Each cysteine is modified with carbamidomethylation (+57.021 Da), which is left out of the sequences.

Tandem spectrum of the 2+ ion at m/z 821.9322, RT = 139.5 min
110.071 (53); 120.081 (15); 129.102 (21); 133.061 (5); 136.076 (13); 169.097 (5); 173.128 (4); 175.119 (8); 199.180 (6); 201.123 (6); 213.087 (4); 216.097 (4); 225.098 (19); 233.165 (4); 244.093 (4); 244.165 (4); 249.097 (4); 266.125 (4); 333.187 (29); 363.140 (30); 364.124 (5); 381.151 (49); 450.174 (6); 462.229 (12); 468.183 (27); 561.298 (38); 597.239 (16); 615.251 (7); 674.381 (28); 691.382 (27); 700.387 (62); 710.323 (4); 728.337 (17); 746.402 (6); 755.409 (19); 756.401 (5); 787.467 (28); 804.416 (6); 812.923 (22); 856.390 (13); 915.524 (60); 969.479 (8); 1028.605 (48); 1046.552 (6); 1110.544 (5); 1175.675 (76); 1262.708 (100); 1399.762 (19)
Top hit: DQHSFLQLIVEGTR
Conf.: 99%
Mods: none
Formula: C72H115N21O23
Calculated monoisotopic mass: 1641.8475 Da
Intensity explained: 89%
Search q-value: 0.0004
Residues whose order the peaks leave open: D1-Q2, G12-T13
Ion assignments: 110.071 = imm. H, 120.081 = imm. F, 175.119 = y1, 216.097 = a2, 225.098 = HS internal, 244.093 = b2, 266.125 = QH internal, 333.187 = y3, 363.140 = b3-H2O, 364.124 = b3-NH3, 381.151 = b3, 450.174 = b4-H2O, 462.229 = y4, 468.183 = b4, 561.298 = y5, 597.239 = b5-H2O, 615.251 = b5, 674.381 = y6, 691.382 = y12-H2O 2+, 700.387 = y12 2+, 710.323 = b6-H2O, 728.337 = b6, 755.409 = y13-H2O 2+, 787.467 = y7, 812.923 = precursor-H2O 2+, 856.390 = b7, 915.524 = y8, 969.479 = b8, 1028.605 = y9, 1175.675 = y10, 1262.708 = y11, 1399.762 = y12

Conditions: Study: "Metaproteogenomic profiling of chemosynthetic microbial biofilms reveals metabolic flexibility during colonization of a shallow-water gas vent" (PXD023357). Recorded for this sample: organism: microbial mat metagenome (Epsilon- and Gammaproteobacteria); material: filamentous microbial biofilm; setting: shallow-water marine gas vent, about 3 m depth; extract: total protein, Laemmli buffer and urea, in-gel trypsin digest; method: label-free nanoLC-MS/MS, C18, Q Exactive HF, data-dependent acquisition. The digesting enzyme was trypsin.